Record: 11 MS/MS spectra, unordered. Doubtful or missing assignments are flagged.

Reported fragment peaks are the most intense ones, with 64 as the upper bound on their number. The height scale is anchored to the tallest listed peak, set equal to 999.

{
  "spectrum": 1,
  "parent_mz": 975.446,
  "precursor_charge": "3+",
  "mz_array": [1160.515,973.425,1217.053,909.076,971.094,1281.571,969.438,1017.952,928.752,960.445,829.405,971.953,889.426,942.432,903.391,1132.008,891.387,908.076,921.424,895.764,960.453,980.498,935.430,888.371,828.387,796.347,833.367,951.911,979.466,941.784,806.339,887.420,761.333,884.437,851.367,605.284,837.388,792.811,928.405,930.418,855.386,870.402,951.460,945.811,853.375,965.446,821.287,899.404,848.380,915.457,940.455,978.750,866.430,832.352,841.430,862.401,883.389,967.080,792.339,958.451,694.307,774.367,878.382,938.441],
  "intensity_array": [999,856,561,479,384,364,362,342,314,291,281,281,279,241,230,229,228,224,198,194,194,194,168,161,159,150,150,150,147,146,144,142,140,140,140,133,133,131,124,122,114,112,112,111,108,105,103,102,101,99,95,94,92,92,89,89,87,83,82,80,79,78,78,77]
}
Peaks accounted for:
m/z 761.333: y13 2+
m/z 853.375: y15 2+ +LA
m/z 960.445: y17 2+ +IT
m/z 1017.952: y18 2+ +D
m/z 1132.008: y19 2+ +K[Succinyl]
m/z 1160.515: y20 2+ +G
m/z 1217.053: y21 2+ +L
m/z 1281.571: y22 2+ +E
m/z 909.076: y23 3+ +Y
m/z 605.284: b6
m/z 951.911: y17-NH3 2+
m/z 969.438: precursor-H2O 3+
Plausible peptides:
#1 AAGYELGK[Succinyl]DITLAMDC[Carbamidomethyl]AASEFYKDGK [30%]
#2 AAGYELGKDITLAMDC[Carbamidomethyl]AASEFYKDGK[Succinyl] [5%]

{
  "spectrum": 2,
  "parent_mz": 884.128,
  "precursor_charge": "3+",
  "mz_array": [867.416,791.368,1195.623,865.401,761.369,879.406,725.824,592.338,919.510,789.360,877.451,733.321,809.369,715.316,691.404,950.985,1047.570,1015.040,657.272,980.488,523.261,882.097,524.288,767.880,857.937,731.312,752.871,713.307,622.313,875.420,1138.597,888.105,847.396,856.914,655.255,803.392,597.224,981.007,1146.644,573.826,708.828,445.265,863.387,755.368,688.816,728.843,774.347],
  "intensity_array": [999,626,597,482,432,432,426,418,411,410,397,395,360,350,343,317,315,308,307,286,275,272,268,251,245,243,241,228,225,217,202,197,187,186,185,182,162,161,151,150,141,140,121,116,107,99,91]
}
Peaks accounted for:
m/z 445.265: y4
m/z 592.338: y5 +F
m/z 691.404: y6 +V
m/z 919.510: y7 +K[Succinyl]
m/z 1047.570: y8 +Q
m/z 524.288: y8 2+
m/z 1146.644: y9 +V
m/z 573.826: y9 2+
m/z 767.880: y13 2+
m/z 950.985: y17 2+
m/z 1015.040: y18 2+ +K
m/z 1195.623: y21 2+ +DFV
m/z 622.313: b5
m/z 752.871: b14 2+
m/z 980.488: b17 2+ +VQK[Succinyl]
m/z 857.937: b16-NH3 2+
Plausible peptides:
#1 IFDFVKPGVITGDDVQK[Succinyl]VFQVAK [40%]

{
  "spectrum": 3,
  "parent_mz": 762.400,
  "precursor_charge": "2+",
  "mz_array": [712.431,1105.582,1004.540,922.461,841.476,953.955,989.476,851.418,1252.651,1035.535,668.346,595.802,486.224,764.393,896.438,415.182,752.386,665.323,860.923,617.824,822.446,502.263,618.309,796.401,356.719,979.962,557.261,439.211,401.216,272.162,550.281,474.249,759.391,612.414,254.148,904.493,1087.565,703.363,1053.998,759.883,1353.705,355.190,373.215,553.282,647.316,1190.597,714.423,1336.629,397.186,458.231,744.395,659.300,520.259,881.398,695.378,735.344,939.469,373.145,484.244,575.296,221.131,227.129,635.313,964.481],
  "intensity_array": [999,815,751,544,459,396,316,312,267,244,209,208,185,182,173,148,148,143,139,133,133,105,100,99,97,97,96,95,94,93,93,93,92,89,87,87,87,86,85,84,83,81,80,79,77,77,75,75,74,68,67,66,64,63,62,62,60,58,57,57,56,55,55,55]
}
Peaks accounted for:
m/z 712.431: y5
m/z 841.476: y6 +E
m/z 1004.540: y7 +Y
m/z 1105.582: y8 +T
m/z 1252.651: y9 +F
m/z 1353.705: y10 +T
m/z 272.162: b3 +GLT
m/z 1087.565: y8-H2O
m/z 617.824: y9-H2O 2+
m/z 618.309: y9-NH3 2+
m/z 668.346: y10-H2O 2+
m/z 254.148: b3-H2O
m/z 401.216: b4-H2O
m/z 502.263: b5-H2O
m/z 665.323: b6-H2O
Plausible peptides:
#1 GLTFTYEPK[Succinyl]VLR [90%]
Elemental formula: C71H110N16O21
Explained intensity: 43%
Order taken from the database: G1-L2, P8-R12

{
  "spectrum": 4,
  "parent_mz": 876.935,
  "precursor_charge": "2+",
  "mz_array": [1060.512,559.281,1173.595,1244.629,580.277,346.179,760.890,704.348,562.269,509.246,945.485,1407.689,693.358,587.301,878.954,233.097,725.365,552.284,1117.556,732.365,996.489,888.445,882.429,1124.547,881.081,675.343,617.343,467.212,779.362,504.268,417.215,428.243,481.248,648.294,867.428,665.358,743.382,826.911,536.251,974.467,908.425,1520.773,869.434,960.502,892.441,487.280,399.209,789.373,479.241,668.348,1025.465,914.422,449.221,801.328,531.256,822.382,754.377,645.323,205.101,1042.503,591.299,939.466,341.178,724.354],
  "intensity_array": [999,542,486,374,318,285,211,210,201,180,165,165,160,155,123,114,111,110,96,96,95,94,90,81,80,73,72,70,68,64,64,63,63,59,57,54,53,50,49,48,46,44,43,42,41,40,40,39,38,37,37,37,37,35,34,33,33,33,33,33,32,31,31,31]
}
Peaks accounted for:
m/z 617.343: y4
m/z 732.365: y5 +D
m/z 945.485: y8 +GGV
m/z 1060.512: y9 +N[Deamidated]
m/z 1173.595: y10 +I
m/z 587.301: y10 2+
m/z 1244.629: y11 +A
m/z 1407.689: y12 +Y
m/z 704.348: y12 2+
m/z 1520.773: y13 +L
m/z 760.890: y13 2+
m/z 233.097: b2 +TM
m/z 346.179: b3 +L
m/z 509.246: b4 +Y
m/z 580.277: b5 +A
m/z 693.358: b6 +I
m/z 1042.503: y9-H2O
m/z 562.269: b5-H2O
m/z 675.343: b6-H2O
m/z 205.101: a2
m/z 481.248: a4
m/z 552.284: a5
Plausible peptides:
#1 TMLYAIN[Deamidated]GGVDEK[Succinyl]LK [75%]

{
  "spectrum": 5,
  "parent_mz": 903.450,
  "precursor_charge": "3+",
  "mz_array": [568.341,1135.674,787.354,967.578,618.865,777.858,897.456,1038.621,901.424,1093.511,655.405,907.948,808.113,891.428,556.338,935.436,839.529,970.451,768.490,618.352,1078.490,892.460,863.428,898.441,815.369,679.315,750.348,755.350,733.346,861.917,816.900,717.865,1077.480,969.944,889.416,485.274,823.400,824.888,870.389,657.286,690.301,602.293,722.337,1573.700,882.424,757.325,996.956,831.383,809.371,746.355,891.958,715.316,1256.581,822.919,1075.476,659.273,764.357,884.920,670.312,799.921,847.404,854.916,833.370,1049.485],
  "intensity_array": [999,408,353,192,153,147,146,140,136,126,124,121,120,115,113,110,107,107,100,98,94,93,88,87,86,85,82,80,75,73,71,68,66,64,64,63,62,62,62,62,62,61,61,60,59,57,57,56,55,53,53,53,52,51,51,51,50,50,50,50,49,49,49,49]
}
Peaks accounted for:
m/z 556.338: y6
m/z 655.405: y7 +V
m/z 768.490: y8 +L
m/z 839.529: y9 +A
m/z 967.578: y11 +GA
m/z 1038.621: y12 +A
m/z 1135.674: y13 +P
m/z 568.341: y13 2+
m/z 618.865: y14 2+ +T
m/z 1093.511: b8
m/z 1256.581: b9 +Y
m/z 679.315: b10 2+ +T
m/z 1573.700: b12 +DT
m/z 787.354: b12 2+
m/z 935.436: b16 2+
m/z 799.921: y17-NH3 2+
m/z 733.346: b6-NH3
m/z 847.404: b7-H2O
m/z 670.312: b10-H2O 2+
m/z 897.456: precursor-H2O 3+
Plausible peptides:
#1 LFIDNFDK[Succinyl]YTDTPAGAALVAAGPKL [30%]

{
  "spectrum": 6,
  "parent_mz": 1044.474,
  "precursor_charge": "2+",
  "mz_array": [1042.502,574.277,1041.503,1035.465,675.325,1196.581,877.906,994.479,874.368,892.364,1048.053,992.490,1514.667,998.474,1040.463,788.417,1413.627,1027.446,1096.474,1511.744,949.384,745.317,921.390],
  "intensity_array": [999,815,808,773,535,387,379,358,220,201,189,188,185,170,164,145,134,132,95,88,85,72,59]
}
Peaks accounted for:
m/z 574.277: y6
m/z 675.325: y7 +T
m/z 788.417: y8 +I
m/z 992.490: y10 +GF
m/z 1196.581: y12 +GF
m/z 1511.744: y14 +SK[Succinyl]
m/z 877.906: y16 2+ +NE
m/z 892.364: b6
m/z 949.384: b7 +G
m/z 1096.474: b8 +F
m/z 1413.627: b11 +GFI
m/z 1514.667: b12 +T
m/z 874.368: b6-H2O
m/z 1035.465: precursor-H2O 2+
Plausible peptides:
#1 WFNESK[Succinyl]GFGFITPADGSK [30%]

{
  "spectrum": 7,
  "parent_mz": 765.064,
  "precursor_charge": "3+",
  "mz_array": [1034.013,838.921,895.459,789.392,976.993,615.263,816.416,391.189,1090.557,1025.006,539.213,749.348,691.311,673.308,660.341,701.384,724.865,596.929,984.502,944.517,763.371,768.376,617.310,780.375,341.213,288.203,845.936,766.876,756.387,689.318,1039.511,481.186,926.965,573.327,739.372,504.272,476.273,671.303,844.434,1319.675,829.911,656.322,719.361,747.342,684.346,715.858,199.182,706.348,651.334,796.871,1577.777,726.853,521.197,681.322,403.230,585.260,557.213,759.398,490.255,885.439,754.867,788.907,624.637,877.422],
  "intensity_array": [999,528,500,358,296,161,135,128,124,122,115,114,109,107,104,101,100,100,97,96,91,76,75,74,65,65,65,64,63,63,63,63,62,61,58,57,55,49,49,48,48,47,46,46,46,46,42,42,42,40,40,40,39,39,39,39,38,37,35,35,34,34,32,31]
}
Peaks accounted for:
m/z 288.203: y2 +LR
m/z 403.230: y3 +D
m/z 573.327: y5 +GI
m/z 701.384: y6 +Q
m/z 816.416: y7 +D
m/z 944.517: y8 +K
m/z 1319.675: y10 +FK[Succinyl]
m/z 660.341: y10 2+
m/z 724.865: y11 2+ +E
m/z 1577.777: y12 +E
m/z 789.392: y12 2+
m/z 838.921: y13 2+ +V
m/z 895.459: y14 2+ +L
m/z 976.993: y15 2+ +Y
m/z 1034.013: y16 2+ +N
m/z 1090.557: y17 2+ +I
m/z 341.213: b3 +LIN
m/z 504.272: b4 +Y
m/z 651.334: y10-H2O 2+
m/z 715.858: y11-H2O 2+
m/z 780.375: y12-H2O 2+
m/z 829.911: y13-H2O 2+
m/z 1025.006: y16-H2O 2+
m/z 199.182: a2
m/z 759.398: precursor-NH3 3+
Plausible peptides:
#1 LINYLVEEFK[Succinyl]KDQGIDLR [85%]
Elemental formula: C104H165N25O33
Explained intensity: 62%
Order taken from the database: F9-K10, G14-I15, L17-R18

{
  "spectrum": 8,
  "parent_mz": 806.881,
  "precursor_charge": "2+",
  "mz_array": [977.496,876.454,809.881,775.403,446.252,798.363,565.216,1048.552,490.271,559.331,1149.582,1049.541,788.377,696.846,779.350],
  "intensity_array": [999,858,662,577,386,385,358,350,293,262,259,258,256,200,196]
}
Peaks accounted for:
m/z 446.252: y3 +K[Succinyl]AK
m/z 559.331: y4 +I
m/z 775.403: y6 +SE
m/z 876.454: y7 +T
m/z 977.496: y8 +T
m/z 1048.552: y9 +A
m/z 1149.582: y10 +T
m/z 696.846: y13 2+ +AGD
m/z 565.216: b6
m/z 798.363: precursor-NH3 2+
Plausible peptides:
#1 GYAGDTATTSEIK[Succinyl]AK [40%]

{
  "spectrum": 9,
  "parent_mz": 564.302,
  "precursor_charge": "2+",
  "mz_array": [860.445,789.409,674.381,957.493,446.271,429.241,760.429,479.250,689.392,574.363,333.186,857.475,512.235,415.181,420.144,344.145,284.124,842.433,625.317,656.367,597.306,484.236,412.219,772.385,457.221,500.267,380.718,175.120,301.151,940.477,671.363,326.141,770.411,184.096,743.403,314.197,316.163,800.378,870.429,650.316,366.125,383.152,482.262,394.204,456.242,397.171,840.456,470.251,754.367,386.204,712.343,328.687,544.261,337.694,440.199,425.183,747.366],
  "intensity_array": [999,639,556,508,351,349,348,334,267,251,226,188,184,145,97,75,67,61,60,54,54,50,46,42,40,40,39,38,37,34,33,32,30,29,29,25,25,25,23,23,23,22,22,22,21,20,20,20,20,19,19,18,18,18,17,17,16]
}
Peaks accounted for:
m/z 175.120: y1 +R
m/z 333.186: y3 +SA
m/z 446.271: y4 +I
m/z 674.381: y5 +K[Succinyl]
m/z 337.694: y5 2+
m/z 789.409: y6 +D
m/z 860.445: y7 +A
m/z 957.493: y8 +P
m/z 479.250: y8 2+
m/z 316.163: y3-NH3
m/z 429.241: y4-NH3
m/z 656.367: y5-H2O
m/z 328.687: y5-H2O 2+
m/z 772.385: y6-NH3
m/z 386.204: y6-H2O 2+
m/z 842.433: y7-H2O
m/z 940.477: y8-NH3
m/z 470.251: y8-H2O 2+
m/z 284.124: int PAD
m/z 344.145: int DK[Succinyl]
m/z 415.181: int ADK[Succinyl]
m/z 500.267: int K[Succinyl]ISA
m/z 512.235: int PADK[Succinyl]
m/z 544.261: int DK[Succinyl]IS
m/z 625.317: int PADK[Succinyl]I
Plausible peptides:
#1 GIPADK[Succinyl]ISAR [90%]
Elemental formula: C48H82N14O17
Explained intensity: 72%
Order taken from the database: G1-I2, S8-A9

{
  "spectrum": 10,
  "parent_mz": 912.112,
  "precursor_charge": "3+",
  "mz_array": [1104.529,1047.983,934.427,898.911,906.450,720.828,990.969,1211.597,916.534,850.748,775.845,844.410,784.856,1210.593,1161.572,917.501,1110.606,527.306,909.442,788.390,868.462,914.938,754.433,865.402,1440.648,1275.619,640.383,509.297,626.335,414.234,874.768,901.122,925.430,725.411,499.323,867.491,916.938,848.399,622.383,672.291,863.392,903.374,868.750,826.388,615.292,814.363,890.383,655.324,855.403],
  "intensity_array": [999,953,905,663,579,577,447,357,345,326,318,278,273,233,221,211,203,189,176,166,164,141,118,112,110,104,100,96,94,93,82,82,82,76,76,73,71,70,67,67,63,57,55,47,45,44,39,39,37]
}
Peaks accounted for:
m/z 788.390: y7
m/z 1440.648: y13
m/z 720.828: y13 2+
m/z 784.856: y14 2+ +Q
m/z 898.911: y15 2+ +K[Succinyl]
m/z 934.427: y16 2+ +A
m/z 990.969: y17 2+ +L
m/z 1047.983: y18 2+ +N
m/z 1104.529: y19 2+ +L
m/z 1211.597: y21 2+ +TL
m/z 1275.619: y22 2+ +Q
m/z 850.748: y22 3+
m/z 414.234: b4
m/z 754.433: b7 +LLN
m/z 775.845: y14-H2O 2+
m/z 925.430: y16-H2O 2+
m/z 622.383: b6-H2O
m/z 906.450: precursor-NH3 3+
Plausible peptides:
#1 IAQTLLNLAK[Succinyl]QPDAMTHPDGMQIK [40%]

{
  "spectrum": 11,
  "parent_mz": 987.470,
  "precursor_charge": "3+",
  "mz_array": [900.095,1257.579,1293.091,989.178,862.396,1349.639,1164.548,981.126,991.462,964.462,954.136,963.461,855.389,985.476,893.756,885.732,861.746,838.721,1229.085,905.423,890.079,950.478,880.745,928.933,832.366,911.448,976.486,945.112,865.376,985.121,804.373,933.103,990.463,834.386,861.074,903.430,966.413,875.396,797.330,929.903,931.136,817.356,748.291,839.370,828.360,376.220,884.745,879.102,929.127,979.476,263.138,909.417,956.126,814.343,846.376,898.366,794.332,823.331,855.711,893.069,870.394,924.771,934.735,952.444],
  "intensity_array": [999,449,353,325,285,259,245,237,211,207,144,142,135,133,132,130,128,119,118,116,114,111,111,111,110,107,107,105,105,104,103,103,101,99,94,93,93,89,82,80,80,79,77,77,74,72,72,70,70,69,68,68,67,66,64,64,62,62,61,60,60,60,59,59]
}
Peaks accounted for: no assignments
Plausible peptides: unassigned

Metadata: The twelve runs share the code Eco41 and fall into three coded groups (A, C, D), four runs each. Protease for the digest: trypsin.